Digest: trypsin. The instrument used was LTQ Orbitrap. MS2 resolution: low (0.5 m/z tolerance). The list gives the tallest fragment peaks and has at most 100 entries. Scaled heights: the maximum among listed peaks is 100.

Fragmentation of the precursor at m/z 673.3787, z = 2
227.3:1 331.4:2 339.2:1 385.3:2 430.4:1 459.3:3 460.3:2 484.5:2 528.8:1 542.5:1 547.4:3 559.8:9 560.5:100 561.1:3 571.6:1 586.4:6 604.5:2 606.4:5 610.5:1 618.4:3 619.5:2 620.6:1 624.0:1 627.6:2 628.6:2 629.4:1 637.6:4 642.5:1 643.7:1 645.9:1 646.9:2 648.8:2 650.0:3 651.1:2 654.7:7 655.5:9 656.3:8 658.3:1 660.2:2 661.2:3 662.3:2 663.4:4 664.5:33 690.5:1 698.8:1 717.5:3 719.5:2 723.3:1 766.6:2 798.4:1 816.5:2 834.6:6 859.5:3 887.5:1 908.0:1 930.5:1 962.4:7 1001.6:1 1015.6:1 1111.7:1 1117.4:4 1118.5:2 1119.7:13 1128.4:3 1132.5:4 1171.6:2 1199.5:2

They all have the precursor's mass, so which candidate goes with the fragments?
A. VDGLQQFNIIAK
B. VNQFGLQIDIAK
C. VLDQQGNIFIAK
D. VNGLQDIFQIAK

VNGLQDIFQIAK, listed as D. Matched b and y ions per candidate: 6 for A, 6 for B, 5 for C and 13 for D.

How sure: confident
Assigned peaks:
  459.3 y4+
  606.4 y5+
  834.6 y7+
  962.4 y8+
  1132.5 y10+
  1128.4 b10+
  1199.5 b11+
  859.5 a8+
  664.5 prec-H2O++